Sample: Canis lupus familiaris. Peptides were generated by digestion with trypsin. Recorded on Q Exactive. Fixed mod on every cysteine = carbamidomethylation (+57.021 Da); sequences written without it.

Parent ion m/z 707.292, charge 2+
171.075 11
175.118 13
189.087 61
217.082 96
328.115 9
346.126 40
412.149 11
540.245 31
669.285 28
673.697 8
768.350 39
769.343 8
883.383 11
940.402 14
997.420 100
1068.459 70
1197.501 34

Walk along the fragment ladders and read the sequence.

Precursor: m/z 707.292; charge: 2+; neutral mass: 1412.569 Da.

y series from the C-terminal end, starting value H2O + H+ (19.018):
y1 175.118: +156.100 = R
y 540.245: +365.127 = an open gap
y 669.285: +129.040 = E
y 768.350: +99.065 = V
y 883.383: +115.033 = D
y 940.402: +57.019 = G
y 997.420: +57.018 = G
y 1068.459: +71.039 = A
y 1197.501: +129.042 = E
Intact peptide (MH+) less the final y ion: 216.08 = maybe D + T, or E + S; order not shown

b ions, from the N-terminus, starting at a proton (1.007):
b2 217.082: +216.075 = maybe D + T, or E + S; order not shown
b3 346.126: +129.044 = E

What the steps support is (216.075 Da)EAGGDVE(365.127 Da)R; they leave the rest open.

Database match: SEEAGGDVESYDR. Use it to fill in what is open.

216.075 = SE (calculated 216.075)
365.127 = SYD (calculated 365.122)
Whole peptide: calculated 1412.569 Da, measured 1412.569.

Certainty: high, 99%
Marked peaks: y9 at 997.42 | b2 at 217.08 | y10 at 1068.46 | a2 at 189.09 | b3 at 346.13 | y6 at 768.35 | y11 at 1197.50 | y4 at 540.25 | y5 at 669.29 | y8 at 940.40 | y1 at 175.12 | y7 at 883.38 | b3-H2O at 328.12